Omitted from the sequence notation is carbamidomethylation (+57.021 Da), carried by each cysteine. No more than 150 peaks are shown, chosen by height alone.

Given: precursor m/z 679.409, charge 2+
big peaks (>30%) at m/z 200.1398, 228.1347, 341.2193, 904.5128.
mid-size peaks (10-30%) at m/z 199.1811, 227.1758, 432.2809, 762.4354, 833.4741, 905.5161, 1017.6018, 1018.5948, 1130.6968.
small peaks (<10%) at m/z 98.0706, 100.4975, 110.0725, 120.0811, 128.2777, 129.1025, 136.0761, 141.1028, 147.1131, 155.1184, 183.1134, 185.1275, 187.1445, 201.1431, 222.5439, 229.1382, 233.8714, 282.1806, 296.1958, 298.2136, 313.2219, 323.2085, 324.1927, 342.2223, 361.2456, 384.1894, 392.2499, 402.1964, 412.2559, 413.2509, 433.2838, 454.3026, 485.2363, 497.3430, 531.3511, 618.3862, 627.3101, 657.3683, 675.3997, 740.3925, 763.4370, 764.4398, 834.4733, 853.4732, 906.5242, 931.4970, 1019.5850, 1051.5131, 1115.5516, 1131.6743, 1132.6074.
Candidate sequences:
- NILLAASGSVATIK | 0.99
Modified residues: none | Monoisotopic mass: 1356.7977 Da | Bond coverage: 11 of 13 | Protein: Flavoprotein domain-containing protein (SMACR_07817, A0A8S8ZSH6) | Species: Sordaria macrospora
Peak labels:
y1-H2O 129.1025
y1 147.1131
LA internal 185.1275
IL-CO internal 199.1811
a2 200.1398
a2 isotope 201.1431
IL internal 227.1758
b2 228.1347
b2 isotope 229.1382
LLA internal 298.2136
a3 313.2219
b3-H2O 323.2085
b3-NH3 324.1927
b3 341.2193
b3 isotope 342.2223
y3 361.2456
y4 432.2809
y4 isotope 433.2838
b4 454.3026
y5 531.3511
y6 618.3862
y7 675.3997
y8 762.4354
y8 isotope 763.4370
y8 2nd isotope 764.4398
y9 833.4741
y9 isotope 834.4733
y10 904.5128
y10 isotope 905.5161
y10 2nd isotope 906.5242
y11 1017.6018

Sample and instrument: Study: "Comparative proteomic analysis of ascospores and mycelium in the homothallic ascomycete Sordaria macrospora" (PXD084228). Sample origin: Sordaria macrospora. Sample conditions: genotype: wild type; medium: SWG medium. The sample was digested using trypsin. The instrument in this experiment was Q Exactive HF; ions were fragmented by HCD.